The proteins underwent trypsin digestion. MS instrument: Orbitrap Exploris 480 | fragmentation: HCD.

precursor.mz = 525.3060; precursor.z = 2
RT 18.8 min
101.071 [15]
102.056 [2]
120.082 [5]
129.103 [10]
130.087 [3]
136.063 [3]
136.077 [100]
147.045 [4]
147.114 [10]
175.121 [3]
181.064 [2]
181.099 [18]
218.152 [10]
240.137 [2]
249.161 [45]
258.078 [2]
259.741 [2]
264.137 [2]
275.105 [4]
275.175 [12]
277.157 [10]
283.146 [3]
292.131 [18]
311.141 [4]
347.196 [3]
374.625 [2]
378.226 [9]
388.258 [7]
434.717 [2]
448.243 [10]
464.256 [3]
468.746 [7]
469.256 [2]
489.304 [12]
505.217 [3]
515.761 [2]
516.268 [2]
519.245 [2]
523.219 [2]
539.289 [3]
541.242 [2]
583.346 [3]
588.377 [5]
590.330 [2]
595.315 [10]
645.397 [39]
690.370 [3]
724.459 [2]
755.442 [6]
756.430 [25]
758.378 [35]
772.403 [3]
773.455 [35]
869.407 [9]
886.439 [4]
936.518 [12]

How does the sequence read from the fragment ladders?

Neutral mass 1048.597 Da (precursor m/z 525.3060, 2+).

y ions, from the C-terminus, starting at water plus a proton (19.018):
y1 147.114: +128.096 = K
y2 218.152: +71.038 = A
y3 275.175: +57.023 = G
y4 388.258: +113.083 = L/I
y5 489.304: +101.046 = T
y6 588.377: +99.073 = V
y7 645.397: +57.020 = G
y8 773.455: +128.058 = Q
y9 936.518: +163.063 = Y
Difference between MH+ and the last y ion: 113.09 = L/I

The peptide matched here is LYQGVTLGAK; its mass is calculated as 1048.592 Da. Note that the steps do not separate L from I.

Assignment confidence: 99%
Identified fragments:
101.071 imm. Q
129.103 y1-H2O
130.087 y1-NH3
136.077 imm. Y
147.114 y1
218.152 y2
249.161 a2
275.175 y3
277.157 b2
378.226 y8-H2O 2+
388.258 y4
489.304 y5
588.377 y6
645.397 y7
755.442 y8-H2O
756.430 y8-NH3
773.455 y8
936.518 y9
Likely also present: YQYFTEAK, 2+, precursor 525.25. Ions: b2 292.131, y3 347.196, y4 448.243, y5 595.315, y6 758.378, y7 886.439